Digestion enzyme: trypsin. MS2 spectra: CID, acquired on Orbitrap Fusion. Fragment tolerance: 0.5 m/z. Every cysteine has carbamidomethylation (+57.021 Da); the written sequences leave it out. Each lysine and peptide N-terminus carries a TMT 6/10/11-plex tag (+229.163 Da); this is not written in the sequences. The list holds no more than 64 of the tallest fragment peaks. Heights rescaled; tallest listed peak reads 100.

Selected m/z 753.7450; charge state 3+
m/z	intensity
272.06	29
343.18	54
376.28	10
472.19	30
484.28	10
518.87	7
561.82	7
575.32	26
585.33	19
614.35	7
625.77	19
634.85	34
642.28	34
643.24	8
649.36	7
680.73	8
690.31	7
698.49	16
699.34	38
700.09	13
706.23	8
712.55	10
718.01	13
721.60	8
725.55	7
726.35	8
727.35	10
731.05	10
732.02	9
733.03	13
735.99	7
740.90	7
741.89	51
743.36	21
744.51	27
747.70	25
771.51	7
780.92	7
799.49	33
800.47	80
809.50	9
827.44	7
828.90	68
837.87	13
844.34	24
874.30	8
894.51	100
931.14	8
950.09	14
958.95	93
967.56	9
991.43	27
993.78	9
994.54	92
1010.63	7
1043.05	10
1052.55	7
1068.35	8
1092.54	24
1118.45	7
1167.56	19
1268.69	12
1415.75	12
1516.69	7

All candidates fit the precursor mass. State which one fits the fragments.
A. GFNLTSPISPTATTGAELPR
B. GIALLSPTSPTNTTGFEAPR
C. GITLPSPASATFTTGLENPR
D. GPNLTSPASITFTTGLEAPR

Answer D: GPNLTSPASITFTTGLEAPR.

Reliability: 99%
Explained peaks: 272.06 = y(2) | 343.18 = y(3) | 472.19 = y(4) | 484.28 = b(8)²⁺ | 575.32 = b(10)-H2O²⁺ | 585.33 = y(5) | 625.77 = b(11)-H2O²⁺ | 634.85 = b(11)²⁺ | 642.28 = y(6) | 643.24 = y(6) M+1 | 699.34 = b(12)-H2O²⁺ | 726.35 = y(7)-NH3 | 731.05 = y(14)²⁺ | 743.36 = y(7) | 747.70 = prec-H2O³⁺ | 799.49 = b(6) | 800.47 = b(14)-H2O²⁺ | 809.50 = b(14)²⁺ | 827.44 = y(8)-NH3 | 828.90 = b(15)-H2O²⁺ | 837.87 = b(15)²⁺ | 844.34 = y(8) | 894.51 = b(16)²⁺ | 950.09 = b(17)-H2O²⁺ | 958.95 = b(17)²⁺ | 967.56 = b(8) | 991.43 = y(9) | 994.54 = b(18)²⁺ | 1043.05 = b(19)²⁺ | 1092.54 = y(10) | 1167.56 = b(10) | 1268.69 = b(11) | 1415.75 = b(12) | 1516.69 = b(13)